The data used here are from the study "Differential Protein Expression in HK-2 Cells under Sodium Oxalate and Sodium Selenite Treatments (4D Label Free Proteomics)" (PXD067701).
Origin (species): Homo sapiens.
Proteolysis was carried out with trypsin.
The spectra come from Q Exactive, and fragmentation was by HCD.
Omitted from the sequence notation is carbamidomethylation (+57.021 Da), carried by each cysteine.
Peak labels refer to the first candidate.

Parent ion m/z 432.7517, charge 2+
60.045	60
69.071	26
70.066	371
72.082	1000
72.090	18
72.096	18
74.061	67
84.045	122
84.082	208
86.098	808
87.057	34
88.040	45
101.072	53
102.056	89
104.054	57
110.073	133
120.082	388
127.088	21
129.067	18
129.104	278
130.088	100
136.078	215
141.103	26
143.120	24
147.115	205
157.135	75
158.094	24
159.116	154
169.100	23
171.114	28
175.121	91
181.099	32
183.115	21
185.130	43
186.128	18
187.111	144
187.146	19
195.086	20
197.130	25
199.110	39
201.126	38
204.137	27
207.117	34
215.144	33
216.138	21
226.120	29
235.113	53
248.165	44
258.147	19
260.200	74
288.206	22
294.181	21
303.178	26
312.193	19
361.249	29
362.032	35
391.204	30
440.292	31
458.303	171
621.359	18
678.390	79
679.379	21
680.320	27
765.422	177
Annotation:
147.115,y1
260.200,y2
361.249,y3
458.303,y4
678.390,y6
765.422,y7
187.111,b2
129.104,y1-H2O
130.088,y1-NH3
440.292,y4-H2O
169.100,b2-H2O
226.120,b3-H2O
159.116,a2
216.138,a3
171.114,internal PT-CO
181.099,internal PT-H2O
187.146,internal TL-CO
197.130,internal TL-H2O
199.110,internal PT
215.144,internal TL
312.193,internal PTL
60.045,immonium S
70.066,immonium P
72.082,immonium V
74.061,immonium T
84.082,immonium K-NH3
86.098,immonium L/I
136.078,immonium Y
Call: VSGYPTLK (about even, 50%) or VSGYPTIK (about even, 50%)
The sequence fits with Ile and with Leu.